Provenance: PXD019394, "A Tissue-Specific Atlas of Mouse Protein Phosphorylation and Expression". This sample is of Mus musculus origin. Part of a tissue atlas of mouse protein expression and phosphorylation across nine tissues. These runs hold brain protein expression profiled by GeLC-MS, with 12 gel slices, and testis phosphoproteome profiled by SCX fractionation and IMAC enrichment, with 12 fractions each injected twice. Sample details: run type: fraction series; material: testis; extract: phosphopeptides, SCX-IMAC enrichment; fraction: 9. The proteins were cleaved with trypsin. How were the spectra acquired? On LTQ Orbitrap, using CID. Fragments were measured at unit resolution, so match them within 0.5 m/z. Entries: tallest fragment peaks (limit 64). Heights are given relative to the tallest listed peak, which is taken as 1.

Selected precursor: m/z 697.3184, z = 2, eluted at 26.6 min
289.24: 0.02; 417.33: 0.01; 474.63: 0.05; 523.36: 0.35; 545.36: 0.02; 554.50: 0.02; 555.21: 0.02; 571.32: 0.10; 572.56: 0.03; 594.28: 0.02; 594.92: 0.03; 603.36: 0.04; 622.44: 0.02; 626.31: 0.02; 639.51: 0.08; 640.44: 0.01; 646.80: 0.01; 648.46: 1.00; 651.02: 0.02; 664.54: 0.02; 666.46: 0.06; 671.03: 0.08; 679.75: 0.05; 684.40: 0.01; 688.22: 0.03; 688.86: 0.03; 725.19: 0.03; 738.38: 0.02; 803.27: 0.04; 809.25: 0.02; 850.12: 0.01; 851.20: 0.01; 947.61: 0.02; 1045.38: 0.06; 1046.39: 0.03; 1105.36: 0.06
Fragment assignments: 648.46: parent-98^2 | 523.36: y10^2 | 571.32: y6 | 1105.36: b10 | 1045.38: y10 | 603.36: y11^2 | 1046.39: y10+i | 725.19: b7-98 | 289.24: y3 | 947.61: y10-98 | 640.44: y7-98
Likeliest peptide: TSC(cam)PPLS(ph)PGKGGR
P(correct): 0.99
PTMs: carbamidomethylation on C3 and phosphorylation on S7
Calculated monoisotopic mass: 1392.6221 Da
Cleavages seen: 4 of 12
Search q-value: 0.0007
Protein: BTB/POZ domain-containing protein KCTD19 (Kctd19, Q562E2)
Protein's organism: Mus musculus
Order not shown by the fragments: T1-S2, P4-S7, P8-K10, G11-R13